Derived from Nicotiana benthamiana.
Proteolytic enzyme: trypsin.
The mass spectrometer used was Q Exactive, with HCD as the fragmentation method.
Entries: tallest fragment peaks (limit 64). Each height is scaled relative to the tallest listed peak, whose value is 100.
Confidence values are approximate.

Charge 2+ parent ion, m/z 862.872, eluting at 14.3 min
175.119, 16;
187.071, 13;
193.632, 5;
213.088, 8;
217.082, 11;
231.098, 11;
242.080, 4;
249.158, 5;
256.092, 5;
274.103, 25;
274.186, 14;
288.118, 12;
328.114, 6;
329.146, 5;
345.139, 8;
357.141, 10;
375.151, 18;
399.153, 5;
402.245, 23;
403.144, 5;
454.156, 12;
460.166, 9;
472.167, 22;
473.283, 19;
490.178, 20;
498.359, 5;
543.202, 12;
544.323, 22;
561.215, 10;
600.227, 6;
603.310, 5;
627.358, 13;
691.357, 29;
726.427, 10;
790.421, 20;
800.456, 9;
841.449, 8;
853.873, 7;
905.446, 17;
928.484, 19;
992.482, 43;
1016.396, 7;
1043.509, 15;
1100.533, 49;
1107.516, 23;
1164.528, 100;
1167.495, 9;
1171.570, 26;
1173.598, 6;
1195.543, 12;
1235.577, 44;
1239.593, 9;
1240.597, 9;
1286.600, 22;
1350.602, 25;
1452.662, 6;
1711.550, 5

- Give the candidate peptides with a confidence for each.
  SGETDAGDSDVM(ox)AAQVR - 99%

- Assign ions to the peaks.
  1164.528 y11+; 1100.533 y11-CH4SO+; 1235.577 y12+; 992.482 y9+; 691.357 y6+; 1171.570 y12-CH4SO+; 1350.602 y13+; 274.103 b3+; 402.245 y3+; 1107.516 y10+; 472.167 b5-H2O+; 544.323 y5+; 1286.600 y13-CH4SO+; 790.421 y7+; 490.178 b5+; 473.283 y4+; 928.484 y9-CH4SO+; 375.151 b4+; 905.446 y8+; 175.119 y1+; 1043.509 y10-CH4SO+; 274.186 y2+; 187.071 int(GE); 627.358 y6-CH4SO+; 543.202 b6-H2O+; 288.118 int(GET); 217.082 int(TD); 231.098 int(ET); 357.141 b4-H2O+; 561.215 b6+; 726.427 y7-CH4SO+; 213.088 int(ET-H2O); 841.449 y8-CH4SO+; 345.139 int(TDAG); 853.873 precursor-H2O++; 600.227 b7-H2O+; 256.092 b3-H2O+; 403.144 int(GETD)

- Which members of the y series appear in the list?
  y1, y2, y3, y4, y5, y6, y7, y8, y9, y10, y11, y12 and y13.

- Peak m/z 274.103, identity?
  That's b3+ at m/z 274.103, in other words the first 3 residues (SGE), charge 1+.

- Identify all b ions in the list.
  b3, b4, b5 and b6.

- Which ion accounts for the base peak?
  Ion y11+ is the peak at m/z 1164.528: the last 11 residues (GDSDVMAAQVR), charge 1+.